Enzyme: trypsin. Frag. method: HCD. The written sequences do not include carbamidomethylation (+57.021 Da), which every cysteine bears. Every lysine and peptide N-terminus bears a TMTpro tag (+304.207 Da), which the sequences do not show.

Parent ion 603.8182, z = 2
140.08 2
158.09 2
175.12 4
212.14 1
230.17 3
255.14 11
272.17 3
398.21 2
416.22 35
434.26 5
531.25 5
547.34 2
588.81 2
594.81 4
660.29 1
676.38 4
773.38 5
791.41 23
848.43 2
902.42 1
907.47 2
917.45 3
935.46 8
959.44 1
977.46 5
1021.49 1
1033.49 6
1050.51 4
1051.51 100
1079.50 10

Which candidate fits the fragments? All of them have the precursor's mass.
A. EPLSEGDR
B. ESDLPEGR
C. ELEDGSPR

C fits best. The b and y ion matches total 3 for A, 3 for B and 12 for C.

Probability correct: 99%
Assignments:
m/z 175.12: y1 +R
m/z 272.17: y2 +P
m/z 416.22: y4 +GS
m/z 531.25: y5 +D
m/z 660.29: y6 +E
m/z 773.38: y7 +L
m/z 434.26: b1 +E
m/z 547.34: b2 +L
m/z 676.38: b3 +E
m/z 791.41: b4 +D
m/z 848.43: b5 +G
m/z 935.46: b6 +S
m/z 158.09: y1-17
m/z 255.14: y2-17
m/z 398.21: y4-18
m/z 917.45: b6-18
m/z 907.47: a6
m/z 594.81: parent-18^2+